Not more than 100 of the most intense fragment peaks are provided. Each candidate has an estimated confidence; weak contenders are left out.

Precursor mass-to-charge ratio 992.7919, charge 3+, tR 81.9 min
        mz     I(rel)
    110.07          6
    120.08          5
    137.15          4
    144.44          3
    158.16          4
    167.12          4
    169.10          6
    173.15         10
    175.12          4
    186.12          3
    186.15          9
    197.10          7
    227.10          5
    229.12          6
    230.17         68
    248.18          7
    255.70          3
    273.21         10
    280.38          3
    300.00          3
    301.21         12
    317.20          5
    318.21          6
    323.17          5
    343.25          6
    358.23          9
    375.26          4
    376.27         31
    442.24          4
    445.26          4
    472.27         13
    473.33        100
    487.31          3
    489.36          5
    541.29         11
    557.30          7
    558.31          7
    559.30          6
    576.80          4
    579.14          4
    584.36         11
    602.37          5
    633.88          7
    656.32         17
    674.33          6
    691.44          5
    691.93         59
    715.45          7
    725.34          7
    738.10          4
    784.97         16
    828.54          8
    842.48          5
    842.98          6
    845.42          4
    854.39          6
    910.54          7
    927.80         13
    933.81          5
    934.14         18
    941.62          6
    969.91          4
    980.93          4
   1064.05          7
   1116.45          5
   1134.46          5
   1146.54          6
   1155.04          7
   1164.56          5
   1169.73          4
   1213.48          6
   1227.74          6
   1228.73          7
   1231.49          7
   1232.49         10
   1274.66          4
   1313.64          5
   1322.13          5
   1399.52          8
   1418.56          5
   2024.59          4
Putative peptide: [+229.1629]-AGNS[+79.9663]DS[+79.9663]EEDDANGRVELILEPK[+229.1629]
Confidence: 0.99
Modifications: a TMT 6/10/11-plex tag on the N-terminus, phosphorylation on S4, phosphorylation on S6 and a TMT 6/10/11-plex tag on K22; Share of listed intensity explained: 51%; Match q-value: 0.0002; Measured neutral mass: 2975.354 Da; Stretches of unproven order: S4-N12, G13-R14, V15-E16
Annotated peaks: y2 at 473.33, cleaved tag at 230.17, y10++ at 691.93, y1 at 376.27, b5-H3PO4 at 656.32, b3 at 472.27, b1 at 301.21, y3-H2O at 584.36, b4-H3PO4 at 541.29, a1 at 273.21, b2 at 358.23, y5 at 828.54, y4 at 715.45, int. VE at 229.12, y6 at 941.62, y3 at 602.37, int. EP at 227.10, y8 at 1169.73, int. GRVE at 442.24

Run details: Species: Homo sapiens. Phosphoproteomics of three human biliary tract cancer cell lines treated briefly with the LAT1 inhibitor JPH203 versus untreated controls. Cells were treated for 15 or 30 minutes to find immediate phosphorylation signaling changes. The protein sample was treated with trypsin for digestion. Mass spectrometer: Q Exactive.